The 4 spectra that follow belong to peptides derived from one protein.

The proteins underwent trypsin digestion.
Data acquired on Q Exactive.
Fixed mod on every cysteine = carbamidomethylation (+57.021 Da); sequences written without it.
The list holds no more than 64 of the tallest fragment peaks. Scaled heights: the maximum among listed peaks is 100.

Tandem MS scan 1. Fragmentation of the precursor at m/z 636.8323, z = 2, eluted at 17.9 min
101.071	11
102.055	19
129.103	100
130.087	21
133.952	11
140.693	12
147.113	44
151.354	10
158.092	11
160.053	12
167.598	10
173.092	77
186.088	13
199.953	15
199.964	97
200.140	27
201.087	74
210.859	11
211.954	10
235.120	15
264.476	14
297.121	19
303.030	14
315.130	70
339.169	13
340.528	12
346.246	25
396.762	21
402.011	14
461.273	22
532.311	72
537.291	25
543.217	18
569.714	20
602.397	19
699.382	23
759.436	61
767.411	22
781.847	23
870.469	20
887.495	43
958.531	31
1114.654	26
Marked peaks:
  147.113 y(1) +K
  346.246 y(3) +AK
  461.273 y(4) +D
  532.311 y(5) +A
  759.436 y(7) +NL
  887.495 y(8) +Q
  958.531 y(9) +A
  201.087 b(2) +AE
  315.130 b(3) +N
  129.103 y(1)-H2O
  130.087 y(1)-NH3
  870.469 y(8)-NH3
  297.121 b(3)-H2O
  173.092 a(2)
  158.092 internal-NA-CO
  186.088 internal-NA
  200.140 internal-AK
  101.071 imm(Q)
  102.055 imm(E)
Peptide call: AENAQNLADAKK
ID confidence: very strong
Lower-ranked matches: none

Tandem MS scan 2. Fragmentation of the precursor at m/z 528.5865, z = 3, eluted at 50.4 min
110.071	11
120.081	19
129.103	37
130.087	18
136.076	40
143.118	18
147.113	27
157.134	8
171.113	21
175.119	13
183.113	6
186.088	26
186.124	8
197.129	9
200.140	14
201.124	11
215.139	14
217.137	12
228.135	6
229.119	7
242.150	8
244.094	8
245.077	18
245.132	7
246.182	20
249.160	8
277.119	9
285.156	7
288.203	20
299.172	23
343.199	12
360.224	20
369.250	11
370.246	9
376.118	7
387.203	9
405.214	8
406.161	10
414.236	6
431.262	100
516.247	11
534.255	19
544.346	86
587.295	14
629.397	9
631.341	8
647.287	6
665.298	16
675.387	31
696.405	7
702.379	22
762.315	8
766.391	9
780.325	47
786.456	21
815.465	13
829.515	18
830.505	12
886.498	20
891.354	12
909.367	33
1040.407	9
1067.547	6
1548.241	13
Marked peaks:
  147.113 y(1) +K
  246.182 y(2) +V
  360.224 y(3) +N
  431.262 y(4) +A
  544.346 y(5) +I
  675.387 y(6) +M
  405.214 b(3) +KFE
  534.255 b(4) +E
  665.298 b(5) +M
  780.325 b(6) +D
  909.367 b(7) +E
  1040.407 b(8) +M
  129.103 y(1)-H2O
  130.087 y(1)-NH3
  343.199 y(3)-NH3
  414.236 y(4)-NH3
  387.203 b(3)-H2O
  516.247 b(4)-H2O
  647.287 b(5)-H2O
  762.315 b(6)-H2O
  891.354 b(7)-H2O
  186.088 internal-AN
  217.137 internal-MI-CO
  245.077 internal-DE
  245.132 internal-MI
  277.119 internal-FE
  285.156 internal-ANV
  299.172 internal-IAN
  376.118 internal-EMD
  406.161 internal-FEE
  120.081 imm(F)
Peptide call: KFEEMDEMIANVK
ID confidence: very strong
Lower-ranked matches: none

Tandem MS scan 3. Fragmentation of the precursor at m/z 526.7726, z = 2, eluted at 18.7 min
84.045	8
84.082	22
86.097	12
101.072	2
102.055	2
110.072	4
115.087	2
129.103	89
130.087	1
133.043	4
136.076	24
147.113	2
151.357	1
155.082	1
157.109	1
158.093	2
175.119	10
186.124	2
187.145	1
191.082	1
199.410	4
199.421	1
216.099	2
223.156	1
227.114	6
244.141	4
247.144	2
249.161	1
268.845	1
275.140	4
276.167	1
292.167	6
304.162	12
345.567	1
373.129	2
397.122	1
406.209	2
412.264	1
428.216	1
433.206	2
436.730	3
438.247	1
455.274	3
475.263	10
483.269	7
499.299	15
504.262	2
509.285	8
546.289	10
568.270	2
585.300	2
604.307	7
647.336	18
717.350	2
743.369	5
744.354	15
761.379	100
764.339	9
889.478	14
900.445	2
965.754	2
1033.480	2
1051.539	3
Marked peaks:
  175.119 y(1) +R
  304.162 y(2) +E
  433.206 y(3) +E
  546.289 y(4) +L
  647.336 y(5) +T
  761.379 y(6) +N
  889.478 y(7) +K
  292.167 b(2) +YK
  406.209 b(3) +N
  157.109 y(1)-H2O
  158.093 y(1)-NH3
  743.369 y(6)-H2O
  744.354 y(6)-NH3
  436.730 y(7)-NH3++
  275.140 b(2)-NH3
  216.099 internal-NT
  84.045 imm(E-H2O)
  84.082 imm(K-NH3)
  86.097 imm(L/I)
  102.055 imm(E)
  136.076 imm(Y)
Peptide call: YKNTLEER
ID confidence: very strong
Lower-ranked matches: none

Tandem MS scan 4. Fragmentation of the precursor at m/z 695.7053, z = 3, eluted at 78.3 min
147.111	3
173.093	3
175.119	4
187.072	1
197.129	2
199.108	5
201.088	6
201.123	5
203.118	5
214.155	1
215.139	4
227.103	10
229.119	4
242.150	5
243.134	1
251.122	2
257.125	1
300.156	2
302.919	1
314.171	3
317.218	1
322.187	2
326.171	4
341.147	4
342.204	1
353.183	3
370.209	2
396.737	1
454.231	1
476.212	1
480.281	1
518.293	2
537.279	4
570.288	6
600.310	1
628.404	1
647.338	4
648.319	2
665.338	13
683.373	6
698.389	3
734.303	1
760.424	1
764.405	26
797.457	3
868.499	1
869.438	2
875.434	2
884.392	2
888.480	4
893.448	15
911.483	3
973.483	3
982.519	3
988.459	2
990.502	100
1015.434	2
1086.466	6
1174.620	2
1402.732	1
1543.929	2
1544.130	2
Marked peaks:
  175.119 y(1) +R
  322.187 y(2) +F
  537.279 y(4) +NT
  665.338 y(5) +Q
  764.405 y(6) +V
  893.448 y(7) +E
  990.502 y(8) +P
  1174.620 y(10) +AL
  1402.732 y(12) +ID
  201.088 b(2) +AE
  314.171 b(3) +L
  570.288 b(5) +QQ
  683.373 b(6) +I
  911.483 b(8) +ID
  982.519 b(9) +A
  203.118 y(3)-H2O++
  875.434 y(7)-H2O
  973.483 y(8)-NH3
  173.093 a(2)
  187.072 internal-DA
  199.108 internal-PE-CO
  201.123 internal-ID-CO
  214.155 internal-LQ-CO
  215.139 internal-EL-CO
  227.103 internal-PE
  229.119 internal-ID
  242.150 internal-LQ
  243.134 internal-EL
  257.125 internal-QQ
  300.156 internal-IDA
  326.171 internal-PEV
  342.204 internal-IID
  370.209 internal-LQQ
  454.231 internal-PEVQ
Peptide call: AELQQIIDALPEVQNTFR
ID confidence: very strong
Lower-ranked matches: none

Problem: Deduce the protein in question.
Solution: Uncharacterized protein (FUT82_04485, A0A0B7GW31, Treponema phagedenis).

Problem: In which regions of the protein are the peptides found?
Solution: AELQQIIDALPEVQNTFR (148-165), AENAQNLADAKK (166-177), YKNTLEER (249-256), KFEEMDEMIANVK (711-723).

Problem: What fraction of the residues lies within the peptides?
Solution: 5% coverage, from 51 of 1103 residues.